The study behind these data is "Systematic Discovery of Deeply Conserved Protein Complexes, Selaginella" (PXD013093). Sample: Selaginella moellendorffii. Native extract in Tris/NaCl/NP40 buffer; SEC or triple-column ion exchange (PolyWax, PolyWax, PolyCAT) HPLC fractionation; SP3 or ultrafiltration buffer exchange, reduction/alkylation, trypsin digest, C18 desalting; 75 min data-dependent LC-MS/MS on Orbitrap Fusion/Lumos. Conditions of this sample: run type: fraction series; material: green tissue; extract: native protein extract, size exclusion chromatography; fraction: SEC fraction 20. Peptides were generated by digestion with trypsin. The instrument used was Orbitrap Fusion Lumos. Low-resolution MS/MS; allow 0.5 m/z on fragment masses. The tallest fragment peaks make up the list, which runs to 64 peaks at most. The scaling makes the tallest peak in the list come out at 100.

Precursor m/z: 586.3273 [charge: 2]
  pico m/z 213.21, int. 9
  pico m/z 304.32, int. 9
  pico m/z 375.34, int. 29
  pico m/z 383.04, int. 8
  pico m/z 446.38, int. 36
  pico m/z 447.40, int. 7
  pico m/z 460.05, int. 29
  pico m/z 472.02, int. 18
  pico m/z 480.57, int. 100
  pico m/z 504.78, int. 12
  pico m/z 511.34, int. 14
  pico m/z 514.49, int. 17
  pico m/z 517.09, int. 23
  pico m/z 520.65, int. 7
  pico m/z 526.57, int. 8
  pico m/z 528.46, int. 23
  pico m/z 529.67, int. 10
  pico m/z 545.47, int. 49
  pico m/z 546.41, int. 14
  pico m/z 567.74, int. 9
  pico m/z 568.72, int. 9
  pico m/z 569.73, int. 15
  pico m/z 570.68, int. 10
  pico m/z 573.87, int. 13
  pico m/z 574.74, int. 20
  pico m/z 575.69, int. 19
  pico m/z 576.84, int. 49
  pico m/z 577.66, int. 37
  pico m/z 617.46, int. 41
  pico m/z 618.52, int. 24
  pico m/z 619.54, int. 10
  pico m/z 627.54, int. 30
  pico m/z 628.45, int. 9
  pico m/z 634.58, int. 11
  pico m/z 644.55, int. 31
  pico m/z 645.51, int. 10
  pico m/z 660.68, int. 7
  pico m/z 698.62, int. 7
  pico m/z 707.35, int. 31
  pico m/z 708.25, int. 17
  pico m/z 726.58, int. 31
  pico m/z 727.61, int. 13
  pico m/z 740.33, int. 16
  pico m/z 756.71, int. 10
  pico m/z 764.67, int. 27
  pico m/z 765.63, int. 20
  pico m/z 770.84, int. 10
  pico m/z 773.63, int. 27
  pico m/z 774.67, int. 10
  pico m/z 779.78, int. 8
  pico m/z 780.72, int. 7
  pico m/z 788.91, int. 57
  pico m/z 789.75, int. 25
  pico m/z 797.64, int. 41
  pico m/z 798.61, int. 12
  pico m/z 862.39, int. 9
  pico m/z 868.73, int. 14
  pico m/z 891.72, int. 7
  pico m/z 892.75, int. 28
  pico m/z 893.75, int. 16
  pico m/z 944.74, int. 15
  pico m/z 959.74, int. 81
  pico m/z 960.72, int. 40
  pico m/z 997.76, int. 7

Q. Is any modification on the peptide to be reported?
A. Modifications to report: none.

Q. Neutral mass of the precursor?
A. That works out to 1170.640 Da: (m/z − 1.00728) × 2.

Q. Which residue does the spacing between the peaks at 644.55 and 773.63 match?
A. The separation is 129.08, consistent with glutamate (E) at residue mass 129.04.

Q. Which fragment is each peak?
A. b2 (213.21), y2 (304.32), y3 (375.34), y4 (446.38), y4 13C (447.40), y8++ (480.57), b4 (528.46), y5 (545.47), y5 13C (546.41), b5 (627.54), b5 13C (628.45), y6 (644.55), y6 13C (645.51), a6 (698.62), b6 (726.58), b6 13C (727.61), y7 (773.63), y7 13C (774.67), b7-H2O (779.78), b7 (797.64), b7 13C (798.61), b8 (868.73), y8 (959.74), y8 13C (960.72), b9 (997.76)

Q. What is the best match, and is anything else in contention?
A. LVWEVVAAER (0.99)

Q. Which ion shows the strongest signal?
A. You are looking at y8++ at m/z 480.57, which corresponds to the last 8 residues (WEVVAAER), charge 2+.